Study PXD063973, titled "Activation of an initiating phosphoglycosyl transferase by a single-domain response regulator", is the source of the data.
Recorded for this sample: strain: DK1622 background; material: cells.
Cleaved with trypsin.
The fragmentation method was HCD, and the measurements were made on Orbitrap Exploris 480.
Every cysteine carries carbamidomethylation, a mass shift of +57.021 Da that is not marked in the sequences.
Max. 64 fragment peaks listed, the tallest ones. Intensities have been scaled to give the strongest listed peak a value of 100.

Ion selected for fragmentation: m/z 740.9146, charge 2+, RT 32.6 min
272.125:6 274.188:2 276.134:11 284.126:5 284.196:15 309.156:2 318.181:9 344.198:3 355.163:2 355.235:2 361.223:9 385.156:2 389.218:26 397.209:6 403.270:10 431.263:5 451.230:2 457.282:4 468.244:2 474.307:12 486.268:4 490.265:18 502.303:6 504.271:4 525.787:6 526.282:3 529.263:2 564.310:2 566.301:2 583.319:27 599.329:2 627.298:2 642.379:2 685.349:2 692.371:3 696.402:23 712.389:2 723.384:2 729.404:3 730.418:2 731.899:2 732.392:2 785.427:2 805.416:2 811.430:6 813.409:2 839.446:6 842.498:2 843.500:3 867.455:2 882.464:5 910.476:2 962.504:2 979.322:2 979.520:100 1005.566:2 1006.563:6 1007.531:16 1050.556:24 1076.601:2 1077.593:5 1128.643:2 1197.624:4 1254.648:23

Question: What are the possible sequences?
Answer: {"ILGFAPADLPPVDR": 0.99}

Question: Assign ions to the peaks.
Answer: 979.520 = y9, 583.319 = y5, 389.218 = y3, 1050.556 = y10, 1254.648 = y12, 696.402 = y6, 490.265 = y9^2+, 284.196 = b3, 474.307 = a5, 276.134 = internal-GFA, 403.270 = a4, 318.181 = internal-LGF, 397.209 = y7-18^2+, 811.430 = y7, 502.303 = b5, 525.787 = y10^2+, 882.464 = y8, 431.263 = b4, 284.126 = internal-PAD, 1197.624 = y11, 486.268 = y4, 732.392 = precursor-17^2+, 355.163 = internal-APAD, 962.504 = y9-17, 785.427 = b8, 731.899 = precursor-18^2+
Looks chimeric with: EAAMAYLSLGLDPK, 2+, precursor 739.88. Ions: 272.125 = b3, 642.379 = y6, 842.498 = y8, 1005.566 = y9, 1076.601 = y10